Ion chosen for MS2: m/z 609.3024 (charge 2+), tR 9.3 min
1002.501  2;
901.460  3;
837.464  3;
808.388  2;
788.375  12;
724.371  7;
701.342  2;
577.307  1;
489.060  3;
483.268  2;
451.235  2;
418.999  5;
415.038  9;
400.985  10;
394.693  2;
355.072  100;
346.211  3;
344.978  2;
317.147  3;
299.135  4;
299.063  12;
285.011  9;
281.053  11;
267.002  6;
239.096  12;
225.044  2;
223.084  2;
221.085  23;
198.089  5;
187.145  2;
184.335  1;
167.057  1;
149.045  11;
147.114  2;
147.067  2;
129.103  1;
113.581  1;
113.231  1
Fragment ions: 129.103 (y1-H2O+), 147.114 (y1+), 198.089 (b3-H2O+), 299.135 (b4-H2O+), 317.147 (b4+), 346.211 (y4+), 394.693 (y8++), 451.235 (y9++), 483.268 (y5+), 577.307 (p-CH4SO++), 701.342 (y7+), 788.375 (y8+), 837.464 (y9-CH4SO+), 901.460 (y9+), 1002.501 (y10+)
Hits:
  GSATLSM(ox)AHAGAK [0.90]
Calculated monoisotopic mass: 1216.5870 Da; Precursor error: +2.6 ppm; Matched intensity: 17%; Bonds covered: 7 of 12; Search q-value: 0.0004; Taxon: Saccharomyces cerevisiae; Cleavage: one end was not made by the enzyme; Residues whose order the peaks leave open: G1-A3, M7-A8, A10-A12

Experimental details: Taxon: Saccharomyces cerevisiae. Sample details: material: mitochondria; genotype: fmp40 deletion; method: Orbitrap Exploris 480, DDA positive mode. Proteins were subjected to digestion with trypsin. The method of fragmentation was HCD.